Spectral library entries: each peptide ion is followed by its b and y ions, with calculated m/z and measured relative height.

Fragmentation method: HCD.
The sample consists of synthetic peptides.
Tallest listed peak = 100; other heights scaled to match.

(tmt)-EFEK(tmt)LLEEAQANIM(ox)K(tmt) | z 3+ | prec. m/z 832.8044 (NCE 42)
318.701 3 y3²⁺
359.213 68 b1
376.276 99 y1
496.794 66 b4²⁺
506.281 24 b2
523.311 17 y2
553.337 82 b5²⁺
609.879 61 b6²⁺
635.324 37 b3
674.400 79 b7²⁺
738.921 100 b8²⁺
750.438 4 y4
774.440 54 b9²⁺
821.475 5 y5
838.469 59 b10²⁺
873.988 21 b11²⁺
931.009 17 b12²⁺
949.534 7 y6
992.582 11 b4
1020.571 1 y7
1105.666 11 b5
1218.750 8 b6
1347.792 5 b7
1391.740 3 y10
1476.835 4 b8
1547.872 3 b9
1675.931 1 b10

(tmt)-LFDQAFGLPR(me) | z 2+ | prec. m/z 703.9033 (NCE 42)
189.135 40 y1
286.187 38 y2
343.254 70 b1
399.271 7 y3
456.293 13 y4
490.323 25 b2
603.361 12 y5
605.350 100 b3
674.398 10 y6
733.408 59 b4
802.457 59 y7
804.445 64 b5
917.484 13 y8
951.514 25 b6
1008.535 56 b7
1064.552 25 y9
1121.619 8 b8

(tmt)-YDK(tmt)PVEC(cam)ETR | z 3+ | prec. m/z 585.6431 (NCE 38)
175.119 45 y1
276.167 100 y2
393.234 10 b1
433.263 36 b3²⁺
445.705 1 y7²⁺
481.789 6 b4²⁺
508.260 60 b2
531.323 26 b5²⁺
565.240 17 y4
595.845 46 b6²⁺
624.334 74 y8²⁺
675.860 24 b7²⁺
681.848 11 y9²⁺
694.282 7 y5
740.381 50 b8²⁺
790.905 19 b9²⁺
793.351 4 y6
890.404 20 y7

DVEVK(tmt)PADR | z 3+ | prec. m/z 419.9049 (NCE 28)
175.119 12 y1
215.103 4 b2
229.622 23 y4²⁺
290.146 1 y2
344.145 2 b3
361.183 5 y3
408.250 6 y5²⁺
449.266 1 b6²⁺
457.785 6 y6²⁺
458.236 100 y4
522.306 16 y7²⁺
542.298 2 b8²⁺
800.472 5 b5

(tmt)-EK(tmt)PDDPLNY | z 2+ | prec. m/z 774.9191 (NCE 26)
296.124 3 y2
359.213 2 b1
464.779 23 b4²⁺
506.261 8 y4
522.292 100 b5²⁺
570.819 4 b6²⁺
621.288 2 y5
627.361 18 b7²⁺
684.382 29 b8²⁺
716.471 4 b2
833.368 2 y7
928.550 6 b4
1043.577 17 b5
1190.625 2 y8
1253.714 3 b7

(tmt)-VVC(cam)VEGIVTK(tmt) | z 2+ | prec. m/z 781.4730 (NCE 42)
329.239 100 b1
376.276 38 y1
428.307 45 b2
477.323 44 y2
576.392 27 y3
588.338 44 b3
687.406 14 b4
689.476 4 y4
746.497 17 y5
816.449 16 b5
873.470 29 b6
875.540 10 y6
974.608 4 y7
986.554 12 b7
1085.623 5 b8
1134.639 7 y8
1186.670 2 b9
1233.707 5 y9

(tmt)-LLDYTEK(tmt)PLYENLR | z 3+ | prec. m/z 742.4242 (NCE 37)
175.119 60 y1
288.203 9 y2
343.254 60 b1
402.246 32 y3
452.748 1 y7²⁺
456.338 24 b2
531.289 8 y4
571.365 100 b3
631.377 37 y8²⁺
661.392 74 b7²⁺
694.352 12 y5
695.898 8 y9²⁺
709.918 7 b8²⁺
734.429 15 b4
746.422 11 y10²⁺
766.460 22 b9²⁺
807.436 7 y6
827.954 61 y11²⁺
835.476 10 b5
847.992 11 b10²⁺
885.467 15 y12²⁺
904.489 57 y7
912.513 18 b11²⁺
942.009 25 y13²⁺
964.519 15 b6
969.535 17 b12²⁺
1026.077 15 b13²⁺
1261.747 4 y8
1321.777 1 b7
1390.789 2 y9
1491.837 3 y10
1654.900 1 y11
1769.927 1 y12

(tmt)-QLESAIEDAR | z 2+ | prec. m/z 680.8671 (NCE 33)
175.119 10 y1
246.156 100 y2
358.229 14 b1
361.183 7 y3
471.313 6 b2
600.355 11 b3
674.347 1 y6
687.387 8 b4
758.425 19 b5
761.379 10 y7
871.509 11 b6
890.421 5 y8
1000.551 9 b7
1003.505 11 y9
1115.578 58 b8
1186.615 2 b9

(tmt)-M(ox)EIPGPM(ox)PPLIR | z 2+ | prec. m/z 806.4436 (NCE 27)
175.119 37 y1
288.203 4 y2
377.206 23 b1
497.281 6 y9²⁺
506.248 53 b2
595.393 22 y5
619.332 100 b3
716.385 3 b4
773.406 7 b5
839.481 4 y7
896.502 4 y8
993.555 63 y9
1017.495 9 b7
1106.639 6 y10
1235.682 5 y11
1437.768 2 b11

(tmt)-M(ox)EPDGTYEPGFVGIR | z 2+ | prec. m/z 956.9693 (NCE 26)
175.119 24 y1
345.224 7 y3
377.206 23 b1
444.293 5 y4
506.248 60 b2
591.361 2 y5
718.328 68 b4
745.436 100 y7
775.349 2 b5
874.478 9 y8
1037.542 11 y9
1039.460 6 b7
1138.589 2 y10
1168.503 52 b8
1195.611 91 y11
1310.638 7 y12
1322.577 3 b10
1407.690 57 y13
1469.646 4 b11
1536.733 11 y14
1568.714 3 b12
1738.820 4 b14

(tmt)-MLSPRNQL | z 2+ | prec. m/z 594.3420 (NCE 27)
132.102 4 y1
260.160 6 y2
361.211 85 b1
374.203 8 y3
407.744 64 b5²⁺
464.765 52 b6²⁺
474.295 44 b2
528.795 84 b7²⁺
561.327 100 b3
714.389 40 y6
827.473 57 y7